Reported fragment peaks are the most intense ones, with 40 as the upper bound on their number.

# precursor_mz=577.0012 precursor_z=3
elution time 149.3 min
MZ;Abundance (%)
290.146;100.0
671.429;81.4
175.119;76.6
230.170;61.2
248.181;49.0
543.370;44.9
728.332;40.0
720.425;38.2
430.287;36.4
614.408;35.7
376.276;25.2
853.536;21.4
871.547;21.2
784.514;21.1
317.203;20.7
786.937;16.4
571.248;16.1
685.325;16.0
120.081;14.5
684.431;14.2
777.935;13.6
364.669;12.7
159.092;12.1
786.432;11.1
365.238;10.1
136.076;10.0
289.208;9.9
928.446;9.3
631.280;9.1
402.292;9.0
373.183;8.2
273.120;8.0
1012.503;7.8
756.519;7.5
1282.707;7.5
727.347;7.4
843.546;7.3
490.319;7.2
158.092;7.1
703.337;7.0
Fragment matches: {"y1 +R": 175.12, "y2 +D": 290.15, "y6++": 373.18, "b1 +[+229.1629]-S": 317.20, "b2 +L": 430.29, "b3 +L": 543.37, "b4 +A": 614.41, "b5 +G": 671.43, "b6 +L": 784.51, "b7 +S": 871.55, "b12++": 720.43, "b13++ +D": 777.94, "y1-NH3": 158.09, "y2-NH3": 273.12, "y5-NH3": 631.28, "y6-H2O": 727.35, "y6-NH3": 728.33, "y6-NH3++": 364.67, "y8-NH3": 928.45, "b7-H2O": 853.54, "a1": 289.21, "a2": 402.29, "a6": 756.52, "a7": 843.55, "internal PSRDD": 571.25, "intact tag": 230.17}
Candidate: [+229.1629]-SLLAGLSLPSRDDR
Assignment confidence: very likely, 90%
Molecular formula: C71[13C]4H130N21[15N]O24; Calculated monoisotopic mass: 1727.9733 Da; Precursor error: +4.9 ppm; Explained intensity: 78%; Bonds covered: 10 of 13; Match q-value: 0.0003; From protein: Integrator complex subunit 1 (INTS1, Q8N201); Neutral mass: 1727.982 Da

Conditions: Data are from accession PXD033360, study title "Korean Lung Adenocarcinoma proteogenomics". Sample origin: Homo sapiens. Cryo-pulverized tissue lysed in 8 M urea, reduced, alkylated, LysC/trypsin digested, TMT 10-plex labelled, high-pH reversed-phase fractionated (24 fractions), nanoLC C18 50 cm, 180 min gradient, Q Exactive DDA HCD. Sample details: material: lung tissue; clinical group: never-smoker lung adenocarcinoma without EGFR or ALK alteration; extract: tryptic peptides, high-pH reversed-phase fraction, global proteome; fraction: 23. Proteins were digested with trypsin. Instrument used: Q Exactive. Fragmentation used: HCD.